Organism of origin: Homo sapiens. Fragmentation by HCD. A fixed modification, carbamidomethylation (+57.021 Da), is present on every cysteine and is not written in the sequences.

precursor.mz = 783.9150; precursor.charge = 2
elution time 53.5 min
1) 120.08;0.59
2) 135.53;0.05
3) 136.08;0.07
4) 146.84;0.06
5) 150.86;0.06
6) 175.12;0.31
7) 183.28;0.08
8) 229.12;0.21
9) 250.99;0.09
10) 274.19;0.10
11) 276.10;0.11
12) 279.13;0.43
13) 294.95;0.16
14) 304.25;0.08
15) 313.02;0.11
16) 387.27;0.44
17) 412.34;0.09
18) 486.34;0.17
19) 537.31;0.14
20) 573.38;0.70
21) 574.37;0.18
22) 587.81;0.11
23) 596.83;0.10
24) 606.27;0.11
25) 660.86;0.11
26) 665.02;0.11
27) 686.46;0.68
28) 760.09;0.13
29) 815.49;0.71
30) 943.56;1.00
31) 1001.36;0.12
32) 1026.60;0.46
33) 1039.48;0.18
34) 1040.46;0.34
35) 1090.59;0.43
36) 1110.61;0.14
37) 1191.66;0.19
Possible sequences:
#1 LDFTM[+15.9949]QELSVLVR (prob. 0.99)
Mods: oxidation on M5; Calculated monoisotopic mass: 1565.8123 Da; Precursor mass error: +2.0 ppm; Cleavages seen: 11 of 12; Protein: Guanine nucleotide exchange factor for Rab-3A (RAB3IL1, Q8TBN0); Protein's organism: Homo sapiens; Observed mass: 1565.815 Da; Residues whose order the peaks leave open: L1-D2
Peak identities: 175.12 [y1]; 274.19 [y2]; 387.27 [y3]; 486.34 [y4]; 573.38 [y5]; 686.46 [y6]; 815.49 [y7]; 943.56 [y8]; 1090.59 [y9]; 1191.66 [y10]; 229.12 [b2]; 1026.60 [y9-CH4SO]; 587.81 [y10-NH3 2+]; 660.86 [y11-H2O 2+]; 276.10 [internal M[+15.9949]Q]; 120.08 [imm(F)]